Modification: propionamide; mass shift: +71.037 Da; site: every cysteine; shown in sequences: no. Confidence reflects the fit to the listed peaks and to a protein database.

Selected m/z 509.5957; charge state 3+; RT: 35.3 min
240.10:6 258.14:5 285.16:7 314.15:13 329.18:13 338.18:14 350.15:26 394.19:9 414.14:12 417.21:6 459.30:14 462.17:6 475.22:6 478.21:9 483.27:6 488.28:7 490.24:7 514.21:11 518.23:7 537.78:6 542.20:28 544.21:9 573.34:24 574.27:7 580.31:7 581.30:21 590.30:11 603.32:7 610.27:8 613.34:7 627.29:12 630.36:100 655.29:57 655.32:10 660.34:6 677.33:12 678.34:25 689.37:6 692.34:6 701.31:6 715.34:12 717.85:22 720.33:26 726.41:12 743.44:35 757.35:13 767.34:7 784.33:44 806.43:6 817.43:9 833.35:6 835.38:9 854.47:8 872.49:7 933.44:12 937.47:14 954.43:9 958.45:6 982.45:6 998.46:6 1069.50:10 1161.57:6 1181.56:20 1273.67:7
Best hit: M[Oxidation]EHQLELGNLQAK
Confidence: 0.99
Mods: oxidation on M1
Chemical formula: C64H107N19O22S
Share of listed intensity explained: 55%
Backbone bonds with an ion: 9 of 12
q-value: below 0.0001
Species: Homo sapiens
Neutral mass: 1525.765 Da
Peak annotations: 630.36 y6, 655.29 b5, 784.33 b6, 743.44 y7, 542.20 b4, 350.15 b3-CH4SO, 720.33 b6-CH4SO, 573.34 y5, 1181.56 b10, 459.30 y4, 329.18 y3-NH3, 627.29 a5, 726.41 y7-NH3, 414.14 b3, 514.21 a4, 655.32 b11²⁺, 478.21 b4-CH4SO, 954.43 b8, 854.47 y8-H2O, 872.49 y8

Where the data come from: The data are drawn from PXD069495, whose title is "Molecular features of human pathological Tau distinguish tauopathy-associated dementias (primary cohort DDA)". Organism(s): Homo sapiens. The protein sample was treated with trypsin for digestion. Instrument = timsTOF Pro.